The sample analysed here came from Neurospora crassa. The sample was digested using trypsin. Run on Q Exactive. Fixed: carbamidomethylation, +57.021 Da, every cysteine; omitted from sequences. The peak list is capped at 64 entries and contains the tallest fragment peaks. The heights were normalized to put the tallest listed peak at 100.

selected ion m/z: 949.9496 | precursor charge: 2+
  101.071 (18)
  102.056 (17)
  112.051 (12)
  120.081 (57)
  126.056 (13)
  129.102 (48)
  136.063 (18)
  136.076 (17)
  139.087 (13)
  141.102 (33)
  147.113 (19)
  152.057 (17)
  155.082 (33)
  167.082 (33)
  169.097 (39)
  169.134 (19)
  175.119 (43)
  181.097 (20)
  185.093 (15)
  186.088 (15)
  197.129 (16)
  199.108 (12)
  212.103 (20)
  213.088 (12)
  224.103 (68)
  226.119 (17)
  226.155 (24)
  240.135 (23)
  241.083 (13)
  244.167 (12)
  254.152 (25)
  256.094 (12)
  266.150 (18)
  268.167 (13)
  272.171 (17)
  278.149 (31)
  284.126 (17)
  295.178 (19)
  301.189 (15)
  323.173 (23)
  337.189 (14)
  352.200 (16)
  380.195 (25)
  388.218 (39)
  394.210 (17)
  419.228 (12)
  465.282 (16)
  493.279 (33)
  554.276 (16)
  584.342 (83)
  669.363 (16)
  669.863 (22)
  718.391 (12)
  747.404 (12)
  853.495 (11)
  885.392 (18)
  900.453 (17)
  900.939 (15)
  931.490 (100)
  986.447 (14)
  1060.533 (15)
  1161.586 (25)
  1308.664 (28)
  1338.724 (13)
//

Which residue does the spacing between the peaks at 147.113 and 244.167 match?
The gap amounts to 97.054; the matching residue is proline (P) at residue mass 97.053.

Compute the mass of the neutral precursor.
1897.885 Da. Working: subtract the proton mass 1.00728 from the m/z, then multiply by 2.

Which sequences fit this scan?
* IGS(+79.97)PGVFTEPSYPVSGPK 0.99

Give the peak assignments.
147.11,y1+
244.17,y2+
301.19,y3+
388.22,y4+
584.34,y6+
747.40,y7+
931.49,y9+
1060.53,y10+
1161.59,y11+
1308.66,y12+
129.10,y1-H2O+
226.16,y2-H2O+
240.14,b3-H3PO4+
337.19,b4-H3PO4+
394.21,b5-H3PO4+
493.28,b6-H3PO4+
254.15,PGV internal
102.06,Imm-E
120.08,Imm-F
136.08,Imm-Y

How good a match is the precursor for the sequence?
The m/z should be 949.9504 in theory, so the error is -0.9 ppm.

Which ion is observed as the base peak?
The peak at m/z 931.490 comes from y9+, that is, the last 9 residues (PSYPVSGPK), charge 1+.

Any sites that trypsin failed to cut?
None were missed.

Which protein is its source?
Glutamate--cysteine ligase (gcs-1, Q8X0X0), residues 165 to 182.